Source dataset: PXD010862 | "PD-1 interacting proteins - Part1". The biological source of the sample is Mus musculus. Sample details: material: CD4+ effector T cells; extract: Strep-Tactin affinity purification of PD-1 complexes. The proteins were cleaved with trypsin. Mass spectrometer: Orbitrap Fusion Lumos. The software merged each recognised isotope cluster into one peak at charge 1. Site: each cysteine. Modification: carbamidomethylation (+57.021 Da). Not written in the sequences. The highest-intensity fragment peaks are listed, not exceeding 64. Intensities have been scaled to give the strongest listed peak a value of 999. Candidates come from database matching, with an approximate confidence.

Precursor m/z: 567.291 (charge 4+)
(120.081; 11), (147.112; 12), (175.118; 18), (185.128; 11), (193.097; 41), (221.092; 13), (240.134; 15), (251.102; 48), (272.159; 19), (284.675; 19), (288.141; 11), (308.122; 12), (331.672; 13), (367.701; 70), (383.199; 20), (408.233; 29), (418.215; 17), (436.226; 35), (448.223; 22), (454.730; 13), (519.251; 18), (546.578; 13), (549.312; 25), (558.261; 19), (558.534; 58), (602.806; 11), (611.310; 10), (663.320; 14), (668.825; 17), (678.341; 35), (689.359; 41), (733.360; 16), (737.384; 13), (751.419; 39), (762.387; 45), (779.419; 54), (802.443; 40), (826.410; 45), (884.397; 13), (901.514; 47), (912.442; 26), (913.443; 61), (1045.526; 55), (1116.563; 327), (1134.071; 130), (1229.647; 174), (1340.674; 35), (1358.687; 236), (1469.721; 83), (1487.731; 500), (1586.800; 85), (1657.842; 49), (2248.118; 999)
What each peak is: 175.118 y1 +R | 689.359 y5 | 802.443 y6 +L | 1045.526 y8 +DQ | 1116.563 y9 +A | 1229.647 y10 +L | 1358.687 y11 +E | 1487.731 y12 +E | 1586.800 y13 +V | 1657.842 y14 +A | 779.419 b7 | 454.730 b8^2 +E | 519.251 b9^2 +E | 611.310 b11^2 +LA | 668.825 b12^2 +D | 1340.674 y11-H2O | 1469.721 y12-H2O | 240.134 b2-NH3 | 120.081 b2-H2O^2 | 663.320 b6-NH3 | 331.672 b6-H2O^2 | 762.387 b7-NH3 | 602.806 b11-NH3^2 | 751.419 a7 | 185.128 internal-LA
Sequence: QKHSQAVEELADQLEQTK(fo)R
ID confidence: 75%
Could also be: QKHSQAVEELADQLEQT(fo)KR (15%)
Localization is not certain.
Species: Mus musculus
Neutral mass: 2265.135 Da